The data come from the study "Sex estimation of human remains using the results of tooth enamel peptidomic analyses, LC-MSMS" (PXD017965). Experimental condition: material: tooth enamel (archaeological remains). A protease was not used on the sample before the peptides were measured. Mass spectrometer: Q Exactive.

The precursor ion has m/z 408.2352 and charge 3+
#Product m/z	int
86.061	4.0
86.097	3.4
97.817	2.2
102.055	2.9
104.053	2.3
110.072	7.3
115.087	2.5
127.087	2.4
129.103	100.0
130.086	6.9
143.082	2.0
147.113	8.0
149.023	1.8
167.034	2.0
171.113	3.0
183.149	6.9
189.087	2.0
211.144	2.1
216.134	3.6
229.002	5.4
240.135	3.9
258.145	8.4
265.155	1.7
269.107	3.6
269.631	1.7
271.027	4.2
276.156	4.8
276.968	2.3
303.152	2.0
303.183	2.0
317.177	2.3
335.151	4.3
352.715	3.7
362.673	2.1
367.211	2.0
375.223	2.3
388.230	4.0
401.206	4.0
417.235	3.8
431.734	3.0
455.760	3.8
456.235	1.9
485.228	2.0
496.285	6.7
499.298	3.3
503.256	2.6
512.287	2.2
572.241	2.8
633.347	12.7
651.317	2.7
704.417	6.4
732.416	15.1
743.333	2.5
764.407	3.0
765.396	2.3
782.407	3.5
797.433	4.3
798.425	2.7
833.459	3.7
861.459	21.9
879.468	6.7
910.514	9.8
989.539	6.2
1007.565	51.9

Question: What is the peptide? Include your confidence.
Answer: {"SKPLERHVEK": "99%"}

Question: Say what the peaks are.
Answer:
86.097 imm. L/I
102.055 imm. E
110.072 imm. H
129.103 y1-H2O
130.086 y1-NH3
147.113 y1
216.134 b2
258.145 y2-H2O
276.156 y2
375.223 y3
455.760 y7++
512.287 y4
633.347 internal-PLERH
732.416 internal-PLERHV
797.433 y6
910.514 y7
989.539 y8-H2O
1007.565 y8